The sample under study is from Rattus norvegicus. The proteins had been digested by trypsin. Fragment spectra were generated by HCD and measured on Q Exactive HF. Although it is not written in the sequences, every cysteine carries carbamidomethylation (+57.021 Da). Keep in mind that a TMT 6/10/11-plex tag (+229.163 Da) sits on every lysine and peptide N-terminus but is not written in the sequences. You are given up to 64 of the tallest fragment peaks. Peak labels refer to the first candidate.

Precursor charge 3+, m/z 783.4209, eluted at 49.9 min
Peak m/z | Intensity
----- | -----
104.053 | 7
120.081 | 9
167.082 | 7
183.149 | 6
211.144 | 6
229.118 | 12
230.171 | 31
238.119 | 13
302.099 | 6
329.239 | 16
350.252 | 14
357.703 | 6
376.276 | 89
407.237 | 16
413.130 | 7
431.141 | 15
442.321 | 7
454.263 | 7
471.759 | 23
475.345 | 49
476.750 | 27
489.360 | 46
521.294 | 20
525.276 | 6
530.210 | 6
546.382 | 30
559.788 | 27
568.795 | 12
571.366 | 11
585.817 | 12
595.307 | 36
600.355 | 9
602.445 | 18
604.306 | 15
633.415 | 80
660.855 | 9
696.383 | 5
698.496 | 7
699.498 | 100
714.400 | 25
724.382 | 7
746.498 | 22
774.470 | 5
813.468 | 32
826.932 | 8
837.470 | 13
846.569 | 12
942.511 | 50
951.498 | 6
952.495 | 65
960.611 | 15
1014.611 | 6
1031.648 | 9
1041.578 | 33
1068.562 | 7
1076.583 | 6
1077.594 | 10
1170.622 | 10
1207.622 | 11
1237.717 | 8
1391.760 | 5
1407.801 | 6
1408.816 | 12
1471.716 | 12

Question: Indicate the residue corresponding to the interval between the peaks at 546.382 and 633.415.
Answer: Difference 87.033, in line with serine (S) (residue mass 87.032).

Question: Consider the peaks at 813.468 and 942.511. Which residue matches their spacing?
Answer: The gap amounts to 129.043; the matching residue is glutamate (E) at residue mass 129.043.

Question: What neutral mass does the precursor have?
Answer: 2347.241 Da, which is the difference m/z − 1.00728 multiplied by 3.

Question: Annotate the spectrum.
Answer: 376.276 -> y1, 475.345 -> y2, 546.382 -> y3, 633.415 -> y4, 746.498 -> y5, 714.400 -> b4, 813.468 -> b5, 942.511 -> b6, 1041.578 -> b7, 1170.622 -> b8, 1471.716 -> b11, 696.383 -> b4-H2O, 302.099 -> int. ADD, 431.141 -> int. EADD, 104.053 -> imm M, 230.171 -> tag ion

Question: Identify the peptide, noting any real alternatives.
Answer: IENQVEVEADDMISAVK, secure